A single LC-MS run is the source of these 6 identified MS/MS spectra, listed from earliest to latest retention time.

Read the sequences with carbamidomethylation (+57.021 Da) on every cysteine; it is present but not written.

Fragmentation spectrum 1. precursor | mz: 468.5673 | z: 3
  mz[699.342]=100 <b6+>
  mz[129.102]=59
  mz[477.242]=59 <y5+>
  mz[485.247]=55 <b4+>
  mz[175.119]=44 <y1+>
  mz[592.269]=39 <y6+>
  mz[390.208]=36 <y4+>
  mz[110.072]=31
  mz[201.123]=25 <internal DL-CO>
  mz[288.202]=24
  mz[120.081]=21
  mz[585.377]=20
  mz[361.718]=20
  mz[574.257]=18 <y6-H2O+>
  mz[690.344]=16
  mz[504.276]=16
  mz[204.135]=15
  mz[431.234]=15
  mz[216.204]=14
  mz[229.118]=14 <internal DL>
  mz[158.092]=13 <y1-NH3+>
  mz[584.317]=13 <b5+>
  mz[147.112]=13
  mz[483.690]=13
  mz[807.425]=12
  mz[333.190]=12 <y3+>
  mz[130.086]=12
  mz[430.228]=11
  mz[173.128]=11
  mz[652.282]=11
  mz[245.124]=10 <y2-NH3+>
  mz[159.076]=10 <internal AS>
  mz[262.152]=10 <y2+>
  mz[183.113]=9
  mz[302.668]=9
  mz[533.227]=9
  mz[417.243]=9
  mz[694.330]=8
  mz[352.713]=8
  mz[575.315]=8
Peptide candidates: {"NRVDVDLDSGASR": "very strong, 99%"}
Modifications: none
Elemental formula: C55H94N20O23
Error: +0.0 ppm
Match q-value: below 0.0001
From protein: Calpain A (EmuJ_000911200, A0A068Y9K5)
Residues: 72-84
Measured neutral mass: 1402.680 Da

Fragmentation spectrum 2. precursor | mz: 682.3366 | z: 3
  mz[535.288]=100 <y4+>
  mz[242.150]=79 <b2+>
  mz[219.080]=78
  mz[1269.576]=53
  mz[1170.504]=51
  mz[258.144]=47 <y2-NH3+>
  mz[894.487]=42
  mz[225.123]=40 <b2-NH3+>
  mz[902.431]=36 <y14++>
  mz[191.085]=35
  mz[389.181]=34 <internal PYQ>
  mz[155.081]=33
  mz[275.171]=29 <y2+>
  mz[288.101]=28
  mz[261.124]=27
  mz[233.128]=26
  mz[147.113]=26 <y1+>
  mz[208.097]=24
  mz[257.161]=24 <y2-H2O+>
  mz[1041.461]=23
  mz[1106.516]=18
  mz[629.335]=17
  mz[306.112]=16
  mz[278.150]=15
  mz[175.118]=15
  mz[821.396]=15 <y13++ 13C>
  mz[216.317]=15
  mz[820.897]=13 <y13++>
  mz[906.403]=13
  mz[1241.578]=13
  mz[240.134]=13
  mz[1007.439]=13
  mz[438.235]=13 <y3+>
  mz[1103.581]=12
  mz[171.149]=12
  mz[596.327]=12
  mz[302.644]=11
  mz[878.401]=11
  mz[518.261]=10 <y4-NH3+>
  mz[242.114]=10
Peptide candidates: {"LQYTVYRNEDEVPYQK": "strong, 90%"}
Modifications: none
Elemental formula: C92H137N23O30
Error: -1.1 ppm
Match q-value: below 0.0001
From protein: Dynein light chain type 1 2 (EmuJ_000967000, A0A068YI72)
Residues: 59-74
Measured neutral mass: 2043.988 Da

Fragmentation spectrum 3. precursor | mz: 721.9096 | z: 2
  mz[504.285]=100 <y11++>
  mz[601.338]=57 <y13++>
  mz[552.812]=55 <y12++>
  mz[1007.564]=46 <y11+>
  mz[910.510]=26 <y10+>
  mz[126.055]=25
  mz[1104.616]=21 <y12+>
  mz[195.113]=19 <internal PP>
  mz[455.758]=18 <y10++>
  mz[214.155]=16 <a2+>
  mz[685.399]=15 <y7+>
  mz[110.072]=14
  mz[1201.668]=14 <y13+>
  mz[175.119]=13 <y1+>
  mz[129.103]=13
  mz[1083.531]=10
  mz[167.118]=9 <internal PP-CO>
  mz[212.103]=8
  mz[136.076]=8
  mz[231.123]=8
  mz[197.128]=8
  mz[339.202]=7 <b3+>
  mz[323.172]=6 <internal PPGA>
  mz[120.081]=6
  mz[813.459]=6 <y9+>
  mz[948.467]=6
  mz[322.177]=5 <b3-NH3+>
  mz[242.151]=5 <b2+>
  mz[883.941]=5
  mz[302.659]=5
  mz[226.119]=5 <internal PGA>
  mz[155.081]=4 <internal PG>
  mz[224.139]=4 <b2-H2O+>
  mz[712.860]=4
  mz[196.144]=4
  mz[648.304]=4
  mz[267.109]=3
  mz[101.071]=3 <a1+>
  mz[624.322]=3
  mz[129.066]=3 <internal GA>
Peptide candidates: {"QLPPPPGAPIAATGR": "very strong, 99%"}
Modifications: none
Elemental formula: C65H107N19O18
Error: +0.3 ppm
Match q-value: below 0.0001
From protein: CC2D1B protein (EmuJ_000693400, A0A068Y3P5)
Residues: 544-558
Measured neutral mass: 1441.805 Da

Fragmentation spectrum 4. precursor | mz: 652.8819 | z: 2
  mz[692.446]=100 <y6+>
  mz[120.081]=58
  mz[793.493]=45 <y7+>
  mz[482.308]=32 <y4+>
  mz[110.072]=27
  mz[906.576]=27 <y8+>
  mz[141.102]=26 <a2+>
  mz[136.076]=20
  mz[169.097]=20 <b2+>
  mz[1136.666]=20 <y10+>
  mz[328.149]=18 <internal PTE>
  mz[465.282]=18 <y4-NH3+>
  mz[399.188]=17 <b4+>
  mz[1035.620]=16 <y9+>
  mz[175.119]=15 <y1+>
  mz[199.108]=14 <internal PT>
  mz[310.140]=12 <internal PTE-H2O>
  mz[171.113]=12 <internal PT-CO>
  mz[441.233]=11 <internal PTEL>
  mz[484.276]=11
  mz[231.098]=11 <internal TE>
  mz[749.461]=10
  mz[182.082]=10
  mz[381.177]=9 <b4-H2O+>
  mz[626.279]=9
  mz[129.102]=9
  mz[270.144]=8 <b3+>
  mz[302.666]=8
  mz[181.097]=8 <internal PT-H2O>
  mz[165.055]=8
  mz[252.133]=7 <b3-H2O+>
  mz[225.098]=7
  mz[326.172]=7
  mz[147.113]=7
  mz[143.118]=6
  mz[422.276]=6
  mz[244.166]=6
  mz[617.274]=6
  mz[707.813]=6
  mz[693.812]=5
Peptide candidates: {"APTELTPLPPLR": "very strong, 99%"}
Modifications: none
Elemental formula: C60H101N15O17
Error: -0.6 ppm
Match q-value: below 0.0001
From protein: Serine/threonine protein phosphatase 2A regulatory subunit (EmuJ_000253800, A0A087W246)
Residues: 31-42
Measured neutral mass: 1303.749 Da

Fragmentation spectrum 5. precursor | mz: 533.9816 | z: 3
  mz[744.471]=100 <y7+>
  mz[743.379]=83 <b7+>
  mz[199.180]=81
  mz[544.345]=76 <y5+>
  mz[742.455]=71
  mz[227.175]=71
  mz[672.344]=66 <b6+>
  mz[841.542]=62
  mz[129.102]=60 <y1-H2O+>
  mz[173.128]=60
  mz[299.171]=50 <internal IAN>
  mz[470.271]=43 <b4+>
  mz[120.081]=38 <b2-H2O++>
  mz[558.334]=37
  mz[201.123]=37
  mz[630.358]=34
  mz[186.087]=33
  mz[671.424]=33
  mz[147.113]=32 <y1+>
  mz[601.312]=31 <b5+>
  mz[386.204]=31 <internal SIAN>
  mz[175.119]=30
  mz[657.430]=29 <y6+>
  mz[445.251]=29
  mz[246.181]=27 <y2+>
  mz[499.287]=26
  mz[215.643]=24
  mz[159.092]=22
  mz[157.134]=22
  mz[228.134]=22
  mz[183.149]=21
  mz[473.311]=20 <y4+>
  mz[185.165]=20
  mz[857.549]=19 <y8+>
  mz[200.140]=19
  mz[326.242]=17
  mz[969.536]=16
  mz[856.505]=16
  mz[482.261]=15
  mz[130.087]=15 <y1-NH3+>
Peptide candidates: {"KQNVMAAISIANIVK": "very strong, 99%"}
Modifications: none
Elemental formula: C70H126N20O20S
Error: +3.2 ppm
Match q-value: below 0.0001
From protein: T-complex protein 1 subunit alpha (EmuJ_000826700, A0A068YEM2)
Residues: 23-37
Measured neutral mass: 1598.923 Da
Likely co-fragmented peptide: ILVALLAAQR, 2+, precursor 534.35. Ions: y1+ 175.119, b2+ 227.175, b3+ 326.242, y4+ 445.251, y5+ 558.334, y6+ 671.424, y7+ 742.455

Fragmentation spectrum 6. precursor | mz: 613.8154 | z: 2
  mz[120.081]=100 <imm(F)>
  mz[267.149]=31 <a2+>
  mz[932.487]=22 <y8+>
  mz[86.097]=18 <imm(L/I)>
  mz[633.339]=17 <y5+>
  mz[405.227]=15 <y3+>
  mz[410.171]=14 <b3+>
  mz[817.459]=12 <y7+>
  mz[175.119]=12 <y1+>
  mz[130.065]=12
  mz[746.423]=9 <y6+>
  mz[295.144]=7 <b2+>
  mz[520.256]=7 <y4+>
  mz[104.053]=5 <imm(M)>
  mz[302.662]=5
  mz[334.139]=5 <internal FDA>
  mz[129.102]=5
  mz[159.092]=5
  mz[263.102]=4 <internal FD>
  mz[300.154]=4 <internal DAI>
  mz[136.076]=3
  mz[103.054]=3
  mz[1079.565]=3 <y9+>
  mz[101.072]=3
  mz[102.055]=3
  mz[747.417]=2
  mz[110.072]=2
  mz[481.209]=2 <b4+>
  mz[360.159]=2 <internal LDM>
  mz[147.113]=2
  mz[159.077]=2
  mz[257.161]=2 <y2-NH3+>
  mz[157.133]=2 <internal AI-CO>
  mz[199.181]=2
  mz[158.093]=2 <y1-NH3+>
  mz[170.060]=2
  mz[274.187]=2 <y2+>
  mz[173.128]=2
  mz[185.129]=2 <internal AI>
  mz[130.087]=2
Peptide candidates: {"FFDAILDMVR": "very strong, 99%"}
Modifications: none
Elemental formula: C57H87N13O15S
Error: -0.2 ppm
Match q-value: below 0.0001
From protein: glutamine--tRNA ligase (EmuJ_000248300, A0A087W1R7)
Residues: 98-107
Measured neutral mass: 1225.616 Da

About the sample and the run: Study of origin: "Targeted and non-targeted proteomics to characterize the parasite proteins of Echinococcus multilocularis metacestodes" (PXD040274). Source species: Echinococcus multilocularis. The study characterises the proteome of in vitro grown Echinococcus multilocularis metacestodes, comparing vesicle tissue, vesicle fluid and conditioned culture medium, plus vesicle fluid from infected mice, and uses targeted proteomics to follow uptake of HA-tagged antigen B subunits. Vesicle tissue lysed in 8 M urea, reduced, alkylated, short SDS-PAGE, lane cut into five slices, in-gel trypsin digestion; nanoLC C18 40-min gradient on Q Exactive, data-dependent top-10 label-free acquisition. Experimental condition: material: metacestode vesicle tissue; method: nanoLC C18, Q Exactive, data-dependent label-free. Protein cleavage by trypsin. Acquired with HCD fragmentation.